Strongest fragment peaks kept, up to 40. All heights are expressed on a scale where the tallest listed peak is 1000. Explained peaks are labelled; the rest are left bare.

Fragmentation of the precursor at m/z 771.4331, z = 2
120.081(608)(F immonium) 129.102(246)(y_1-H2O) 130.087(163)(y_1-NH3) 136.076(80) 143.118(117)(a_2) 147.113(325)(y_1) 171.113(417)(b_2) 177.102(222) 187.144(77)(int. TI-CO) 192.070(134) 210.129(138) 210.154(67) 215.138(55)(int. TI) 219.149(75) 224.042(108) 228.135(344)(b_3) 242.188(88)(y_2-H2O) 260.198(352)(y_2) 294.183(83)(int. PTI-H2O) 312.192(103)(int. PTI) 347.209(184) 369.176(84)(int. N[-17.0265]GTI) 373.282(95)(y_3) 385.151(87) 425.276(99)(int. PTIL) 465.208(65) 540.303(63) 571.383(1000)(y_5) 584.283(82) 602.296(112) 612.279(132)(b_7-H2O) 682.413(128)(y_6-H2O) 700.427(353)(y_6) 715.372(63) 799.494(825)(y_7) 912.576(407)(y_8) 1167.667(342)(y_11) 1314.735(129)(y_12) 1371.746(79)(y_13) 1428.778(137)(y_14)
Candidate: LGGFN[-17.0265]GTIVEPTILK, probability 70% or none of these, probability 30%
Observed mass: 1540.852 Da

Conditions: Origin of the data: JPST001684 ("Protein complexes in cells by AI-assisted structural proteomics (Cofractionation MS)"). Derived from Bacillus subtilis subsp. subtilis str. 168. Proteins were proteolysed with trypsin. MS used: Q Exactive.